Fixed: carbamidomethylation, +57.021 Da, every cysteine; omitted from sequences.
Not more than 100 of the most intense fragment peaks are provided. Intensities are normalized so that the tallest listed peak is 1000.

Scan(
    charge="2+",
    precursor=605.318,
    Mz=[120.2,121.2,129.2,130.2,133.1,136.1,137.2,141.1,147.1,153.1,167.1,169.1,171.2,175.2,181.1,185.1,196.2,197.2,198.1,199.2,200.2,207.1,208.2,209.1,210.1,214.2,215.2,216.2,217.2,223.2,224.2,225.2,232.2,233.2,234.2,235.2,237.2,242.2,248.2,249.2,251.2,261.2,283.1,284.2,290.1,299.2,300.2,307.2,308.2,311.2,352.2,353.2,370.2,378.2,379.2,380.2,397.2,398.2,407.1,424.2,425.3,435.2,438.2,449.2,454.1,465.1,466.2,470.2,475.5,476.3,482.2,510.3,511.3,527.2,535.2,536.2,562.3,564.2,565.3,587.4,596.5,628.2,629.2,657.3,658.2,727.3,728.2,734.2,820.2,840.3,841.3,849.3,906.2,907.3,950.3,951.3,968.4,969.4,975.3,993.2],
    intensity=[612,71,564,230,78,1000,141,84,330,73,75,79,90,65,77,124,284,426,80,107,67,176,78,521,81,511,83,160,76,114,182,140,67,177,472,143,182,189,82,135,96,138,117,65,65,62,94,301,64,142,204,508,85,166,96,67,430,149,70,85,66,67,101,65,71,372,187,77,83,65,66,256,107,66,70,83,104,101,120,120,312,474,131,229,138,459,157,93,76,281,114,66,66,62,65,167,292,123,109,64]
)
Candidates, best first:
  QIQIVYSACK | 99%
Mods: only the fixed ones | Chemical formula: C53H88N14O16S | Matched intensity: 37% | Precursor neutral mass: 1208.621 Da | Residues the ladder does not order: Q1-I2
What each peak is: 136.1 is Y immonium, 147.1 is y1, 214.2 is a2, 242.2 is b2, 290.1 is y2-17, 307.2 is y2, 353.2 is b3-17, 370.2 is b3, 378.2 is y3, 465.1 is y4, 564.2 is b5-18, 565.3 is b5-17, 596.5 is parent-18^2+, 628.2 is y5, 629.2 is y5 isotope, 727.3 is y6, 728.2 is y6 isotope, 840.3 is y7, 841.3 is y7 isotope, 950.3 is y8-18, 951.3 is y8-17, 968.4 is y8, 969.4 is y8 isotope

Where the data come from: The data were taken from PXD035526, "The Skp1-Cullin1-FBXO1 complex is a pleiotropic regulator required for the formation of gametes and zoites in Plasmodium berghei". The specimen is from Plasmodium berghei anka. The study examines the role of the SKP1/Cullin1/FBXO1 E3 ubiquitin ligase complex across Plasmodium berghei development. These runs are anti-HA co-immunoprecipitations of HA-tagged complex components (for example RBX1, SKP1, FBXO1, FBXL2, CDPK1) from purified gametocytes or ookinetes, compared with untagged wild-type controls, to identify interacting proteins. Formaldehyde-fixed parasites lysed in RIPA, anti-HA magnetic bead immunoprecipitation, on-bead urea reduction/alkylation and trypsin digestion, C18 desalting; nanoLC-ESI-MS/MS DDA on Q Exactive Plus or Orbitrap Fusion Lumos, 90 min C18 gradient. Sample conditions: strain: ANKA; extract: anti-HA co-immunoprecipitation. The fragment scans are low resolution (about ±0.5 m/z).